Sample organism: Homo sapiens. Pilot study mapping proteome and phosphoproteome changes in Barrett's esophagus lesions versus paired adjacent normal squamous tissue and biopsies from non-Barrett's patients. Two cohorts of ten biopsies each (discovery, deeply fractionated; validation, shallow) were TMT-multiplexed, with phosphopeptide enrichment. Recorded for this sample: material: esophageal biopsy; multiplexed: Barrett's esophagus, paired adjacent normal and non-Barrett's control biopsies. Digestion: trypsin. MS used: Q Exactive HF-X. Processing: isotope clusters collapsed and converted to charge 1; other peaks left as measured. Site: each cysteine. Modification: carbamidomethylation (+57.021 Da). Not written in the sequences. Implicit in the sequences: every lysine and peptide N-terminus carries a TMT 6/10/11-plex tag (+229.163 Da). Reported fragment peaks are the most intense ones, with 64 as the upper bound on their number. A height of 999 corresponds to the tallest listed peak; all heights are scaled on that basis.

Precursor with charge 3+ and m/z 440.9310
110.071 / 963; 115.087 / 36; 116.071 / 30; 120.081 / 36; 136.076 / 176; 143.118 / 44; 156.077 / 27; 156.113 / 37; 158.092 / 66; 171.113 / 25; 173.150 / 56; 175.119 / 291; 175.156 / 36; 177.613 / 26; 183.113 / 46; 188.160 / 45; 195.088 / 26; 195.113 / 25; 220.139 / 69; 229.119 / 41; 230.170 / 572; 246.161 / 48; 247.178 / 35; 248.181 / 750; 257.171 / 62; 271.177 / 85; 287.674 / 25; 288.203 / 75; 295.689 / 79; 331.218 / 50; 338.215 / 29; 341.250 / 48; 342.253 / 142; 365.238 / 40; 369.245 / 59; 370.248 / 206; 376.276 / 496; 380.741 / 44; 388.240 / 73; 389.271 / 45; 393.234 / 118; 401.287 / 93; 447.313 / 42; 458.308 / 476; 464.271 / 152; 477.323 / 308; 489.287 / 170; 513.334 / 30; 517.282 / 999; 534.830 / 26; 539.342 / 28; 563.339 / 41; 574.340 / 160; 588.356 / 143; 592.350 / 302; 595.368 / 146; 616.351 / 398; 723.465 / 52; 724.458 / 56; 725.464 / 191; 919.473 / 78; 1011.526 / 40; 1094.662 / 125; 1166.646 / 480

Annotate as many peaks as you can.
y1 376.276 | y2 477.323 | y3 592.350 | b1 331.218 | b2 388.240 | b3 517.282 | b4 616.351 | y3-H2O 574.340 | y3-H2O^2+ 287.674 | a3 489.287 | a4 588.356 | tag ion 230.170

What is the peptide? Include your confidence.
TGEVLDTK
Confidence: 0.99
Runners-up: none

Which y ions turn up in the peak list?
y1, y2 and y3.

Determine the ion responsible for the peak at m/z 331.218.
Peak m/z 331.218 -> b1: the first residue (T), charge 1+.

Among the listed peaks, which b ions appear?
b1, b2, b3 and b4.

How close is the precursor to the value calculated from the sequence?
The error is +0.7 ppm, given a calculated m/z of 440.9307.